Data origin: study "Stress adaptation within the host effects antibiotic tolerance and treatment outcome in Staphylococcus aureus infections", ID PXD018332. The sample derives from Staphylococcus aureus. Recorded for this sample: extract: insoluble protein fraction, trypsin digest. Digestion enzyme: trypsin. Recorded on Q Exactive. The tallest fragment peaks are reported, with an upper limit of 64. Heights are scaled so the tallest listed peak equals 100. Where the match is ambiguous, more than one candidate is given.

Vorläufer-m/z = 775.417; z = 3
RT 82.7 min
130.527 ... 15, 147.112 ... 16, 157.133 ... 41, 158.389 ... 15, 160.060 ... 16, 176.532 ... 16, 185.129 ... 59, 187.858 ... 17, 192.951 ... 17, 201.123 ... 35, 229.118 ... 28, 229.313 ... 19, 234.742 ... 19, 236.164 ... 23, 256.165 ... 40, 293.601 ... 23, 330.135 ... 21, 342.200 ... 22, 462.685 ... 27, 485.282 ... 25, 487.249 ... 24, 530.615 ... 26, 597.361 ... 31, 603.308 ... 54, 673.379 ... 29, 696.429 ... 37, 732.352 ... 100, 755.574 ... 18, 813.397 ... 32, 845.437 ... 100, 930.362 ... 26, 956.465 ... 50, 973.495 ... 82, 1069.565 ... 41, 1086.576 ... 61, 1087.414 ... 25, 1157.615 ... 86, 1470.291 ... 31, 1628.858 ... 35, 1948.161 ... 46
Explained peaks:
mz,ion
147.112,y1 +K
603.308,y5
732.352,y6 +E
845.437,y7 +I
973.495,y8 +Q
487.249,y8 2+
1086.576,y9 +L
1157.615,y10 +A
185.129,b2 +AL
256.165,b3 +A
597.361,b6 +VEL
696.429,b7 +V
956.465,y8-NH3
157.133,a2
201.123,int(VE-CO)
229.118,int(VE)
342.200,int(VEL)
Leading candidate: ALAVELVEENVALQIENDNLK
Assignment confidence: 50%
Other possibilities: ALAVELVEENVALQLENDNLK, probability 50%
Mass alone cannot separate the I and L versions.
Observed mass: 2323.229 Da